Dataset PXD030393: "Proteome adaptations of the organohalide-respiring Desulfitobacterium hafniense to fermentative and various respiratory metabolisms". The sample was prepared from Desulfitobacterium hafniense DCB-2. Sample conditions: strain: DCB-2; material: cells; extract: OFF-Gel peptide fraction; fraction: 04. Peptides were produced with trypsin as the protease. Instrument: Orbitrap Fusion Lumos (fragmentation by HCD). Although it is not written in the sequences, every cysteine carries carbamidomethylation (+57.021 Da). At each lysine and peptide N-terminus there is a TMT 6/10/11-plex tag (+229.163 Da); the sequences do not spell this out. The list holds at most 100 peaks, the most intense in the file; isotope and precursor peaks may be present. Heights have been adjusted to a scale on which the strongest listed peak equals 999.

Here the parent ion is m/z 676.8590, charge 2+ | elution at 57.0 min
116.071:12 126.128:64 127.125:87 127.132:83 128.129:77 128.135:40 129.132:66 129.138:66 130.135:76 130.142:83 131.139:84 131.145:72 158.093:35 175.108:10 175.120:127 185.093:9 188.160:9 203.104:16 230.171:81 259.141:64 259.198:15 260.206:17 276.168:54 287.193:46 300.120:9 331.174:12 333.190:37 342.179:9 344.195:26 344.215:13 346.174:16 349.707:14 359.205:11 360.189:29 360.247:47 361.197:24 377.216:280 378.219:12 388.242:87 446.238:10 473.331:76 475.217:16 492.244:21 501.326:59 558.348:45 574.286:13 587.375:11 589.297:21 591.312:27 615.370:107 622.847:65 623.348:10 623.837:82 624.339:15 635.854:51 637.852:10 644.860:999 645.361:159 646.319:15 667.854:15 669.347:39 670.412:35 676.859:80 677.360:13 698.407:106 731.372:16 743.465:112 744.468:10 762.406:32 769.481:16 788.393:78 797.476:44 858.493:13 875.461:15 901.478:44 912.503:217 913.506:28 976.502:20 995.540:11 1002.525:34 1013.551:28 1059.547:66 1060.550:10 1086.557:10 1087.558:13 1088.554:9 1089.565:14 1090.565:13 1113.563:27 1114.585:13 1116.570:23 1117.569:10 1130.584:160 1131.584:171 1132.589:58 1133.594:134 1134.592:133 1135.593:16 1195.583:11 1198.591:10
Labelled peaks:
644.860  parent-CH4SO++
377.216  y3
912.503  b8-CH4SO
645.361  parent-CH4SO++ iso1
175.120  y1
615.370  b5
698.407  b6-CH4SO
127.125  tag reporter
388.242  b2
131.139  tag reporter
127.132  tag reporter
130.142  tag reporter
230.171  tag ion
676.859  parent++
788.393  y8-CH4SO
128.129  tag reporter
130.135  tag reporter
473.331  a3
131.145  tag reporter
129.132  tag reporter
129.138  tag reporter
1059.547  b9-H2O
259.141  y2-NH3
126.128  tag reporter
501.326  b3
276.168  y2
360.247  a2
287.193  b1
558.348  b4
901.478  y9-CH4SO
797.476  b7-CH4SO
128.135  tag reporter
158.093  y1-NH3
1002.525  y10-CH4SO
762.406  b6
360.189  y3-NH3
913.506  b8-CH4SO iso1
1013.551  b9-CH4SO
591.312  y5
492.244  y4
976.502  b8
731.372  y7-CH4SO
475.217  y4-NH3
667.854  parent-H2O++
259.198  a1
574.286  y5-NH3
677.360  parent++ iso1
378.219  y3 iso1
359.205  y3-H2O
587.375  a5
1060.550  b9-H2O iso1
Assignment: GTIGGM[+15.9949]VDTTR, 99%
Intensity explained: 72%
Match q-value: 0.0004
Protein match: FAD-dependent pyridine nucleotide-disulphide oxidoreductase (Dhaf_0851, B8FX28)
Position in protein: 36-46
Protein's organism: Desulfitobacterium hafniense
Precursor neutral mass: 1351.703 Da